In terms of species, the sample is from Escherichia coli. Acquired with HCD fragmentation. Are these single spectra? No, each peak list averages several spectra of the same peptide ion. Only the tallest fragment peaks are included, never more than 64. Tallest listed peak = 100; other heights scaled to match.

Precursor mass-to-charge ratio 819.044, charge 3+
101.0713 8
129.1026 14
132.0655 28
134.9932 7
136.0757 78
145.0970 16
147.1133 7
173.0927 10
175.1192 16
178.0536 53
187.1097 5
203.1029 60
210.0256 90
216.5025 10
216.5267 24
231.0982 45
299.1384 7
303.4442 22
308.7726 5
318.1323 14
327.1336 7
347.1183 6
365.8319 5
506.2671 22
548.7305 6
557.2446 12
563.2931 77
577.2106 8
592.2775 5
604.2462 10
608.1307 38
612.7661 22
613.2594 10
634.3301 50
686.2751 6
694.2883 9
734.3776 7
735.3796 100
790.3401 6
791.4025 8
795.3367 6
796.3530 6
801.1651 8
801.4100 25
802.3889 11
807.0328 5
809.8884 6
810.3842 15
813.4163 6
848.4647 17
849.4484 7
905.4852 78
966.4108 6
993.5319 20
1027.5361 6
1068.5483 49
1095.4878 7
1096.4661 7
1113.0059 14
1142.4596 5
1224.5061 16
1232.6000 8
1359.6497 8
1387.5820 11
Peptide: [+58.0055]-TASSGDYNKNQYYGITAGPAYR (firm)
Share of listed intensity explained: 65%
Bond coverage: 14 of 21
Protein's organism: Escherichia coli
Fragment ions: Imm-Q = 101.07, a1 = 132.07, Imm-Y = 136.08, TA-CO internal = 145.10, TA internal = 173.09, y1 = 175.12, a2 = 203.10, b2 = 231.10, YY-CO internal = 299.14, b3 = 318.13, YY internal = 327.13, SSGD internal = 347.12, y4 = 506.27, b10²⁺ = 548.73, y5 = 563.29, b6 = 577.21, b11-NH3²⁺ = 604.25, b11²⁺ = 612.77, b11²⁺ 13C = 613.26, y6 = 634.33, b12²⁺ = 694.29, y7 = 735.38, b14-H2O²⁺ = 795.34, y14²⁺ = 801.41, y8 = 848.46, y9 = 905.49, b18-H2O²⁺ = 966.41, y10 = 1068.55, b10 = 1096.47, y20²⁺ = 1113.01, b11 = 1224.51, b12 = 1387.58